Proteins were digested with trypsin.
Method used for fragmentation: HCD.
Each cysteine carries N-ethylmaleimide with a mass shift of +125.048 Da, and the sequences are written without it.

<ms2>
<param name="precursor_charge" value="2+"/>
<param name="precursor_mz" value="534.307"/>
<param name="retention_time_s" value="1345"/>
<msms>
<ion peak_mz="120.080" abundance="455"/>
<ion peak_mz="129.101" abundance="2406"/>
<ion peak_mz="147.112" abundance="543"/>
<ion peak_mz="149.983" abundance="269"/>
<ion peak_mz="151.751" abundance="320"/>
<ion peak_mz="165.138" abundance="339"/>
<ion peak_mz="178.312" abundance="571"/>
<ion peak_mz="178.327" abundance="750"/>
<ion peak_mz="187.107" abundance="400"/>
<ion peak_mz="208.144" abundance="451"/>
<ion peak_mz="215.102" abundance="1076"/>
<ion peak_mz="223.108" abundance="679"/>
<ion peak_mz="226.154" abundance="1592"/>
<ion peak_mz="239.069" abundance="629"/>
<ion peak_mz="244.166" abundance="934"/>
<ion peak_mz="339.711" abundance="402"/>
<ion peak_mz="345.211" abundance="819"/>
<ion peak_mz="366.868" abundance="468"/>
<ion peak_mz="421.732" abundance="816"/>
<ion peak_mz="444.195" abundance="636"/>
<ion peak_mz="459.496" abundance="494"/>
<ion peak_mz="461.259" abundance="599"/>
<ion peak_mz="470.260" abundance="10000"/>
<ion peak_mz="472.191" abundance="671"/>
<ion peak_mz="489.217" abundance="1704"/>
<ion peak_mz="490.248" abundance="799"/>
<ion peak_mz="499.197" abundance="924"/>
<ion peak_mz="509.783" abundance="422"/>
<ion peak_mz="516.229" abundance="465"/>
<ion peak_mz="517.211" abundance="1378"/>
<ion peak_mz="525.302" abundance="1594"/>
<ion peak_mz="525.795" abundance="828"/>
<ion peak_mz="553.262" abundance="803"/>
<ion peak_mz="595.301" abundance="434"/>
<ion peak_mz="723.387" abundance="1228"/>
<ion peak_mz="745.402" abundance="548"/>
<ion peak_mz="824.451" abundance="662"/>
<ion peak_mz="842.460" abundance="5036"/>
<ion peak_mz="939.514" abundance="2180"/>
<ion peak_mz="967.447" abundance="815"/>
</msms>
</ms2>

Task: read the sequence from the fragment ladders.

Precursor m/z 534.307 at 2+ works out to 1066.599 Da neutral mass.

y series, C-terminal residue first, counted from water plus a proton (19.018):
y1 147.112: +128.094 = K
y2 244.166: +97.054 = P
y3 345.211: +101.045 = T
y? 745.402: +400.191 = an open gap
y? 842.460: +97.058 = P
y? 939.514: +97.054 = P
The whole peptide (MH+) lies 128.09 above the last y ion, matching K

b series, N-terminal residue first, counted from a proton (1.007):
b2 226.154: +225.147 = possibly K + P
b? 824.451: +598.297 = an open gap
Between the last b ion and the whole peptide (MH+ - H2O): 225.15 = possibly K + P

Putting the steps together: KPP{400.191}TPK. This is not a full sequence.

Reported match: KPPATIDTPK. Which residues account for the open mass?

400.191 Da is ATID, whose residues add up to 400.196.
The whole peptide comes to 1066.602 Da, against 1066.599 measured.

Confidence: near certain
Annotated peaks: 129.101 -> y1-H2O; 147.112 -> y1; 208.144 -> b2-H2O; 226.154 -> b2; 244.166 -> y2; 345.211 -> y3; 421.732 -> y8^2; 461.259 -> b9^2; 470.260 -> y9^2; 525.302 -> precursor-H2O^2; 525.795 -> precursor-NH3^2; 745.402 -> y7; 824.451 -> b8; 842.460 -> y8; 939.514 -> y9